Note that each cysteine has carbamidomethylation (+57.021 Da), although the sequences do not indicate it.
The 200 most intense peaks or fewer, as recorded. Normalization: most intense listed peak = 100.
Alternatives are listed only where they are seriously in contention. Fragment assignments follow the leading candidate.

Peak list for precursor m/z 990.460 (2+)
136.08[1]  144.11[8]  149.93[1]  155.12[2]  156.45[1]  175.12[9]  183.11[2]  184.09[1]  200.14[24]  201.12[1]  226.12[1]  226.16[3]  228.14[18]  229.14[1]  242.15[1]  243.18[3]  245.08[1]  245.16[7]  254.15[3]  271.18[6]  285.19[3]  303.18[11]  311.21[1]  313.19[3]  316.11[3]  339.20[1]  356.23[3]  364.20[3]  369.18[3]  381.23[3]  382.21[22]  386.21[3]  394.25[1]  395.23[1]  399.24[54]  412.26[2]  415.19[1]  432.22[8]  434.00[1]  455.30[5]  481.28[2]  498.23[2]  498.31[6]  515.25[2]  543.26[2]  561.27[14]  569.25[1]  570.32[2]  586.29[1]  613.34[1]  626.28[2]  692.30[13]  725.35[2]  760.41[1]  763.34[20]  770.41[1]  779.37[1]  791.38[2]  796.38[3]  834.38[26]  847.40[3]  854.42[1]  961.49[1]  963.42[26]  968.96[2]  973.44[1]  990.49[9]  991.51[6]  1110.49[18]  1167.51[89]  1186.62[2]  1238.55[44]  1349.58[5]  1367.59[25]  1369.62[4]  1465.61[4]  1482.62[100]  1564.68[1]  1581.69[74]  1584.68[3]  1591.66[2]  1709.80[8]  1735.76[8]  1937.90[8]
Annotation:
y1	175.12
y2	303.18
y3	432.22
y4	561.27
y5	692.30
y6	763.34
y7	834.38
y8	963.42
y9	1110.49
y10	1167.51
y11	1238.55
y12	1367.59
y13	1482.62
y14	1581.69
b2	228.14
b3	399.24
b4	498.31
y3-17	415.19
y4-18	543.26
y12-18	1349.58
y13-17	1465.61
y15-17	1735.76
b3-18	381.23
b3-17	382.21
b4-17	481.28
b6-17	725.35
b7-17	796.38
a2	200.14
internal-K(+43.01)V-28	243.18
internal-DE	245.08
internal-K(+43.01)V	271.18
internal-IK(+43.01)	285.19
internal-DEA	316.11
internal-K(+43.01)VD	386.21
b2 isotope	229.14
Best hit: NIK(+43.01)VDEAGFEAAMEEQR (confidence 0.90)
PTMs: carbamylation on K3
Chemical formula: C82H130N24O31S
Calculated mass: 1978.9055 Da
Protein match: Alanine--tRNA ligase (alaS, A0A7H8UDQ4)
Position in protein: 417-433
Taxon: Enterobacter cloacae

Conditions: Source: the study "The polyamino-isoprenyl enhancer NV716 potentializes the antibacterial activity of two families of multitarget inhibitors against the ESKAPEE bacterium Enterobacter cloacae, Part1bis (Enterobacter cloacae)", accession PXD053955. The sample was prepared from Enterobacter cloacae. Sample conditions: strain: ATCC 23355; material: cell lysate; extract: streptavidin enrichment of click-labelled proteins. Digestion was done with trypsin. Which instrument? Q Exactive Plus. Fragments with a clear isotope pattern were recalculated as singly charged ions.